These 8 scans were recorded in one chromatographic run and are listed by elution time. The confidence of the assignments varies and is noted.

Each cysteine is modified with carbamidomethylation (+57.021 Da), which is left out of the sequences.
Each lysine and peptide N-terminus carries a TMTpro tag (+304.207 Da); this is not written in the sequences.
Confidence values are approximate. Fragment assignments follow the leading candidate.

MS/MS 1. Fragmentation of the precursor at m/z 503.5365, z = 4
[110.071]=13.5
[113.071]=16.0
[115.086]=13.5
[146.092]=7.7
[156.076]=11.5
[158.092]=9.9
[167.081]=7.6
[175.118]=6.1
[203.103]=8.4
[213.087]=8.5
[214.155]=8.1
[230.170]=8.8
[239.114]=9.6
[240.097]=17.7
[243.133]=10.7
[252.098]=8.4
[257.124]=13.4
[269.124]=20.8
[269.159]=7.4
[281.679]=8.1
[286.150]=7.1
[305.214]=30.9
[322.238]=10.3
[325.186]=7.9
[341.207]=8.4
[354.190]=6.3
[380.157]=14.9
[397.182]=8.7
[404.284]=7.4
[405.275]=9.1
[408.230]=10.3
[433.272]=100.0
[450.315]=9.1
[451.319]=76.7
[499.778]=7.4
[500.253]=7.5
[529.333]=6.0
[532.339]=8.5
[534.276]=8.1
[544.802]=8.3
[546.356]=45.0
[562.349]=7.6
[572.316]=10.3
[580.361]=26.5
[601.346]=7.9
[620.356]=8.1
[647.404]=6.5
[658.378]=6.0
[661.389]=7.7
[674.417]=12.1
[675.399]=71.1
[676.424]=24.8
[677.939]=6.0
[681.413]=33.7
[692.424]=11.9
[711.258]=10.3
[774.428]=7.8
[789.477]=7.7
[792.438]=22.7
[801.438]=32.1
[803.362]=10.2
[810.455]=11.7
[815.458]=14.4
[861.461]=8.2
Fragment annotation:
451.319 y1
580.361 y2
681.413 y3
341.207 y3^2+
810.455 y4
433.272 b1
546.356 b2
675.399 b3
544.802 b6^2+
601.346 b7^2+
562.349 y2-H2O
281.679 y2-H2O^2+
792.438 y4-H2O
529.333 b2-NH3
658.378 b3-NH3
815.458 b4-NH3
408.230 b4-NH3^2+
405.275 a1
647.404 a3
243.133 internal LE
257.124 internal QQ
286.150 internal R(cit)Q
305.214 intact tag
Putative peptide: QLER(cit)QQLETEK (very likely)
Precursor error: -3.7 ppm
Source protein: Ezrin (EZR, P15311)
Order not fixed by the main ion series: R4-Q6

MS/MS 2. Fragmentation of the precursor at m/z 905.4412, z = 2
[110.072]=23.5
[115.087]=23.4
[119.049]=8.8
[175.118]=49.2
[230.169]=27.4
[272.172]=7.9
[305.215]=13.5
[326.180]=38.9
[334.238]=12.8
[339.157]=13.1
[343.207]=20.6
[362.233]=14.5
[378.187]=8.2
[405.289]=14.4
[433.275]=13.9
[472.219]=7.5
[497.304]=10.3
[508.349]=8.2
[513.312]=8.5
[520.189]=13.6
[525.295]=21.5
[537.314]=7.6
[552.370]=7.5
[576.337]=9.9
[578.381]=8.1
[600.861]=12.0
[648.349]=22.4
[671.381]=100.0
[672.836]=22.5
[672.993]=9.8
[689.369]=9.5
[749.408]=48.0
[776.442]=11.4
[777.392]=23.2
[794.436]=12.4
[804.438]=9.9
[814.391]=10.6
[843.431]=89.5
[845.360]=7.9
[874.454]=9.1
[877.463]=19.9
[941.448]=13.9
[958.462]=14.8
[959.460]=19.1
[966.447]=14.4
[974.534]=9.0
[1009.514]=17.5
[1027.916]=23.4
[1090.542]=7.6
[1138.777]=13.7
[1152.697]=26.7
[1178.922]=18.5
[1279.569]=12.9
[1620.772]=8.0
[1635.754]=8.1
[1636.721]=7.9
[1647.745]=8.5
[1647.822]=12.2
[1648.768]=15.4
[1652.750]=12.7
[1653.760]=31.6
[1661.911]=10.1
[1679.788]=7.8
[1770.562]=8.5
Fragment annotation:
175.118 y1
343.207 y3
513.312 y5
671.381 y7
843.431 y9
958.462 y10
362.233 b1
525.295 b2
966.447 b5
326.180 y3-NH3
334.238 a1
497.304 a2
305.215 intact tag
959.460 y10 isotope
Putative peptide: GYYYN(deam)GDSAGLPAR selected as M+1 (very likely)
Source protein: Ubiquitin-like modifier-activating enzyme ATG7 (ATG7, O95352)
Order not fixed by the main ion series: G6-D7, S8-A9, G10-L11, P12-A13

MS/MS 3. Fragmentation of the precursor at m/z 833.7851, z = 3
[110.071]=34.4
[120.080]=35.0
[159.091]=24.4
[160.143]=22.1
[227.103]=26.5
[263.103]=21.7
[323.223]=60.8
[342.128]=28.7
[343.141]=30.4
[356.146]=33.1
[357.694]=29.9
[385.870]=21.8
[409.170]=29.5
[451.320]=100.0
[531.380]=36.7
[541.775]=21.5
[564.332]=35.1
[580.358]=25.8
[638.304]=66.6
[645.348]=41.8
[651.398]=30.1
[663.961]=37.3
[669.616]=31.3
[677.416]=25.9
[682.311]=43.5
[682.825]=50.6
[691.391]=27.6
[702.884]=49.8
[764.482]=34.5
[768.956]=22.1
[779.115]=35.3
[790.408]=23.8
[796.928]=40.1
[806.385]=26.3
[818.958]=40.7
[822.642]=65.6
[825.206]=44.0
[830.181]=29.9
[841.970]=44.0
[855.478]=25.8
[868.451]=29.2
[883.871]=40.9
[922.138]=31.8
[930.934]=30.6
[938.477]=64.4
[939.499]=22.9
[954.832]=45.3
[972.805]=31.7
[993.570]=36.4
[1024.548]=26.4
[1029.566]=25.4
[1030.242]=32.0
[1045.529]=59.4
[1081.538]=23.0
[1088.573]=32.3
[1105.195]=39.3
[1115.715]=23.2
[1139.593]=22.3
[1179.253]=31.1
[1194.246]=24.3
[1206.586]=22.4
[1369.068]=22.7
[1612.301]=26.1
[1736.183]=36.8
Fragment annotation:
451.320 y1
580.358 y2
651.398 y3
764.482 y4
939.499 y14^2+
564.332 b3
938.477 b7
Putative peptide: TSAGTTDPEEATRLLAEK selected as M+1 (likely)

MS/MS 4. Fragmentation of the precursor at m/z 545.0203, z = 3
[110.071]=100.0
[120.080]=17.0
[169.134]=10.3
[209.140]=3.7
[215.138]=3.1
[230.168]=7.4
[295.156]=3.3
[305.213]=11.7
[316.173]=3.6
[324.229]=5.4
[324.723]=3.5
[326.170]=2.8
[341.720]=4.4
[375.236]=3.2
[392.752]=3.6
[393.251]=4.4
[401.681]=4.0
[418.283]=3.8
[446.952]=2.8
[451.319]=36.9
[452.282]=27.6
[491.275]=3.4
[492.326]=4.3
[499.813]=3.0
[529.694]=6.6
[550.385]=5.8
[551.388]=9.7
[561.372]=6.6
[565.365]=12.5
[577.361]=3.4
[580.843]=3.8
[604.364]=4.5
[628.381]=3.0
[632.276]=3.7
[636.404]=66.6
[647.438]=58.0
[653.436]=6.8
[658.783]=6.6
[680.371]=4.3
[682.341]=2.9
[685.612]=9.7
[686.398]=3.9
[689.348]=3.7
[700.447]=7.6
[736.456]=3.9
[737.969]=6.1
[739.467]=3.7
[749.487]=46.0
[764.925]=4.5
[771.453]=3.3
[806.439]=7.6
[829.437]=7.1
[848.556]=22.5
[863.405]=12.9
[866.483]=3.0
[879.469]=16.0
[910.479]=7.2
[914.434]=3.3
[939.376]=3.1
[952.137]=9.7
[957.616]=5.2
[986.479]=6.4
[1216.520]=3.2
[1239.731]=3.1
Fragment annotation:
451.319 y1
550.385 y2
647.438 y3
392.752 y4^2+
452.282 b1
565.365 b2
636.404 b3
749.487 b4
848.556 b5
110.071 imm. H
120.080 imm. F
305.213 intact tag
393.251 y4^2+ isotope
551.388 y2 isotope
Putative peptide: FLAIVHPVK selected as M+1 (near certain)
Source protein: Uracil nucleotide/cysteinyl leukotriene receptor (GPR17, Q13304)
Order not fixed by the main ion series: none

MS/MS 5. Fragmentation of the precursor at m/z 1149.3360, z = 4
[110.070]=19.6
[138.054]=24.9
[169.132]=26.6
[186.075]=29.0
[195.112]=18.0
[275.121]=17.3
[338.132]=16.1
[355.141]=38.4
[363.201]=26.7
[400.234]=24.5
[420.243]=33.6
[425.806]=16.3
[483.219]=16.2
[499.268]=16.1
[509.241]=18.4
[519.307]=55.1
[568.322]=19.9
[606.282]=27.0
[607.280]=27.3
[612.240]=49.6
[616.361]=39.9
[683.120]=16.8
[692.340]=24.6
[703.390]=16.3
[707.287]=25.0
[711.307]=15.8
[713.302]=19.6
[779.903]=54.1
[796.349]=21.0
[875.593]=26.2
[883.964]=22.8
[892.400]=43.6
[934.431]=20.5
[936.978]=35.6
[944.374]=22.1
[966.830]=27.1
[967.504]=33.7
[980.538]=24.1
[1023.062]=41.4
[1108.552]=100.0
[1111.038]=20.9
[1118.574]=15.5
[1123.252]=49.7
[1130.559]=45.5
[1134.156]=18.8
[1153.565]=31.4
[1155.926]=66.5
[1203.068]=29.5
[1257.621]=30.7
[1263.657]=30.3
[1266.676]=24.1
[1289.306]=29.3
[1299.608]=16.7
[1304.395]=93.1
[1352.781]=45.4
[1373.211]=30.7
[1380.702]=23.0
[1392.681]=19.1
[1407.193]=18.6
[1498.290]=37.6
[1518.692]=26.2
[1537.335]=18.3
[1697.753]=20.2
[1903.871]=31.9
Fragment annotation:
875.593 y5
1352.781 y9
1023.062 y16^2+
1373.211 y22^2+
420.243 b1
519.307 b2
616.361 b3
1130.559 b7
110.070 imm. H
Putative peptide: DVPPCQEPPPAQDLSPCQDLPAGQEPLPHQDPLLTK selected as M+1 (toss-up)

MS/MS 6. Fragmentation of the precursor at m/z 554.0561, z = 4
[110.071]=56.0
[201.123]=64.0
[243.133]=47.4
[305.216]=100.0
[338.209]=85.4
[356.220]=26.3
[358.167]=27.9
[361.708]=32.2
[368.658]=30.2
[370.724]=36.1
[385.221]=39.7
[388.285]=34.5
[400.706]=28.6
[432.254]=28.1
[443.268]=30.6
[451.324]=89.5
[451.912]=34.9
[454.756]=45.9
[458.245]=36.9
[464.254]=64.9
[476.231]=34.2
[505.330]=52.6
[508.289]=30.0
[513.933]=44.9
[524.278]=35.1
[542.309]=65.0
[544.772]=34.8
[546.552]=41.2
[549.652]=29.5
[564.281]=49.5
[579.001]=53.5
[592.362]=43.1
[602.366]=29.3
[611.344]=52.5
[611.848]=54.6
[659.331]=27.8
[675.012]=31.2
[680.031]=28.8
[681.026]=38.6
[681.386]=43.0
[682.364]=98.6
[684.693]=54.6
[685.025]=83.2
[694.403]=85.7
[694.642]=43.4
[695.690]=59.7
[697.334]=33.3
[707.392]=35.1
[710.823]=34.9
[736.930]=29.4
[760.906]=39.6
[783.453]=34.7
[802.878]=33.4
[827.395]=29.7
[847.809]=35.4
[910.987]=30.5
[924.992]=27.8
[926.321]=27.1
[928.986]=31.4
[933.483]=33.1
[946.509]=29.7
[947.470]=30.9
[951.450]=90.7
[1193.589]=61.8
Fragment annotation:
451.324 y1
694.403 y3
505.330 b2
592.362 b3
707.392 b4
951.450 b6
1193.589 b8
305.216 intact tag
Putative peptide: LSSDEDLEIIVDQK selected as M+1 (likely) / LSSDEDLEIIVDQ(deam)K (long shot)
A deamidated peptide is hard to tell from a heavier isotope of the unmodified one.
Source protein: PEX5-related protein (PEX5L, Q8IYB4)

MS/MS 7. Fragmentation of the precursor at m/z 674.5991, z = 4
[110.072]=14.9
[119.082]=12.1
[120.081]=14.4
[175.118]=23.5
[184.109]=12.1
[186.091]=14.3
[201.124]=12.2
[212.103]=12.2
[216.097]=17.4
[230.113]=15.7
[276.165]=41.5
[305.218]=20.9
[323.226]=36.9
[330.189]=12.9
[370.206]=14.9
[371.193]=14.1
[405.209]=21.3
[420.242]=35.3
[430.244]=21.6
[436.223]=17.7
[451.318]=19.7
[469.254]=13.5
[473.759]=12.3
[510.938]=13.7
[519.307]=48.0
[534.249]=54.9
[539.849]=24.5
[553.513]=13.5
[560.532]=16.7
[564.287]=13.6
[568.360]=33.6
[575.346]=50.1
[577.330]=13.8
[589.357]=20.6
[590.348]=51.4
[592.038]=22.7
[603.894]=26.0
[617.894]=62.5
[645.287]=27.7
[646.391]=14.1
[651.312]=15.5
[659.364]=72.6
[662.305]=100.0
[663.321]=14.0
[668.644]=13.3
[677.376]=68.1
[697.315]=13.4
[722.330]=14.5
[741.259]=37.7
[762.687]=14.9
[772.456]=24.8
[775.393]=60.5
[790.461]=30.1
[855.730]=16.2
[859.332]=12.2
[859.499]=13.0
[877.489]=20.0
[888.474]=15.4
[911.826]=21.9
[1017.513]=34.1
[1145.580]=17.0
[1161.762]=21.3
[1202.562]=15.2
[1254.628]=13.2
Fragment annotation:
175.118 y1
276.165 y2
405.209 y3
534.249 y4
662.305 y5
775.393 y6
888.474 y7
1017.513 y8
1145.580 y9
420.242 b1
519.307 b2
590.348 b3
677.376 b4
790.461 b5
877.489 b6
645.287 y5-NH3
436.223 y7-NH3^2+
564.287 y9-H2O^2+
659.364 b4-H2O
772.456 b5-H2O
201.124 internal SL
212.103 internal TQ-H2O
216.097 internal SQ
230.113 internal TQ
370.206 internal QLQ
371.193 internal QEL
Putative peptide: DVASLSSQLQDTQELLQEETR selected as M+1 (near certain)
Source protein: Myosin-11 (MYH11, P35749)
Order not fixed by the main ion series: S7-T12

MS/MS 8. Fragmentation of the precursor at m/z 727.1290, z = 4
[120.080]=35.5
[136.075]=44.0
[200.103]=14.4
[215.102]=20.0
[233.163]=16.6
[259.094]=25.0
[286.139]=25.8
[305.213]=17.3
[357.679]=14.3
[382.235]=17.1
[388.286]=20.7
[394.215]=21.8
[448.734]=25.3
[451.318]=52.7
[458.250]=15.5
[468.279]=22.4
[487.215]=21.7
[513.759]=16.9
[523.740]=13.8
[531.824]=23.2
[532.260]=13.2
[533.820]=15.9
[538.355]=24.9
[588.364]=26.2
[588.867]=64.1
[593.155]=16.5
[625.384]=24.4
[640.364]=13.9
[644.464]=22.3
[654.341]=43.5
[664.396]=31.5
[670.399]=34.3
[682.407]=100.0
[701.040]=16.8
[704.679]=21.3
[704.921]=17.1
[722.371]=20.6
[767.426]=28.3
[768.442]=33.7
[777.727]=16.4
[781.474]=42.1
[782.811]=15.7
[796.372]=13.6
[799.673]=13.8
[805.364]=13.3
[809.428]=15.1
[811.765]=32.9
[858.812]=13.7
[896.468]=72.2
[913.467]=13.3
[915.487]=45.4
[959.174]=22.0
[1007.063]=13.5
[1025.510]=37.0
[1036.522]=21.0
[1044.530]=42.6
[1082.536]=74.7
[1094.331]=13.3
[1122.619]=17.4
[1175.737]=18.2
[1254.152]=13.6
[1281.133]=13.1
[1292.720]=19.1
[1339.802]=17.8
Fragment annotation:
451.318 y1
538.355 y2
625.384 y3
682.407 y4
781.474 y5
468.279 b1
654.341 b3
767.426 b4
896.468 b5
1025.510 b6
1082.536 b7
664.396 y4-H2O
382.235 y5-H2O^2+
722.371 precursor-H2O^4+
286.139 internal GID
136.075 imm. Y
305.213 intact tag
Putative peptide: YGELEEGIDVLDSDGNLVGSSK selected as M+1 (near certain)
Source protein: Sideroflexin-5 (SFXN5, Q8TD22)
Order not fixed by the main ion series: G2-E3, I8-L17

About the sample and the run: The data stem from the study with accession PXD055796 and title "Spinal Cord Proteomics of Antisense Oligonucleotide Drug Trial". The analysed material came from Homo sapiens. The proteins were cleaved with trypsin. MS2 spectra: HCD, acquired on Orbitrap Astral.